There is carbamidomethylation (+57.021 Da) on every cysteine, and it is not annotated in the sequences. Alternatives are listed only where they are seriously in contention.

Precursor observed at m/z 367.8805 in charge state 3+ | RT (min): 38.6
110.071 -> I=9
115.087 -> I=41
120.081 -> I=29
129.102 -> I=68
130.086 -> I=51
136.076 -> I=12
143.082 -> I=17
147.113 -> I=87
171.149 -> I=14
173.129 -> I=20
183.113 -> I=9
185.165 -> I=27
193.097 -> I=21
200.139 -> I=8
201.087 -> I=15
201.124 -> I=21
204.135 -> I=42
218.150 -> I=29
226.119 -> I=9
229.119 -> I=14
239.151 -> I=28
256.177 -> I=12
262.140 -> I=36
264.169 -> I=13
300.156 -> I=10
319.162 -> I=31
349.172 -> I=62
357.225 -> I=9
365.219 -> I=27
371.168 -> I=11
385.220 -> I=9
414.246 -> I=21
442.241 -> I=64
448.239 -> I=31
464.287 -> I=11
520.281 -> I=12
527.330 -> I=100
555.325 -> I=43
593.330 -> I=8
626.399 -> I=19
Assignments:
m/z 147.113: y1 +K
m/z 262.140: y2 +D
m/z 349.172: y3 +S
m/z 448.239: y4 +V
m/z 256.177: b2 +VR
m/z 385.220: b3 +E
m/z 442.241: b4 +G
m/z 555.325: b5 +I
m/z 129.102: y1-H2O
m/z 130.086: y1-NH3
m/z 239.151: b2-NH3
m/z 120.081: b2-NH3++
m/z 357.225: a3
m/z 414.246: a4
m/z 527.330: a5
m/z 300.156: EGI internal
Best match: VREGIVVSDK (99%)
PTMs: none
Precursor error: +0.6 ppm
Intensity explained: 60%
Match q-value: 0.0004
Protein: Small ribosomal subunit protein uS17 (rpsQ, Q8RIG4)
Protein positions: 7-16

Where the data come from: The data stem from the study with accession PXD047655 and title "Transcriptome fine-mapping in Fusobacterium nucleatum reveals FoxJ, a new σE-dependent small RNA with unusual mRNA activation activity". Origin (species): Fusobacterium nucleatum subsp. nucleatum ATCC 23726. Sample details: strain: ATCC 23726; material: cells; genome: NZ_CP028109.1. The protein sample was treated with trypsin for digestion. Mass spectrometer Orbitrap Fusion, fragmentation HCD.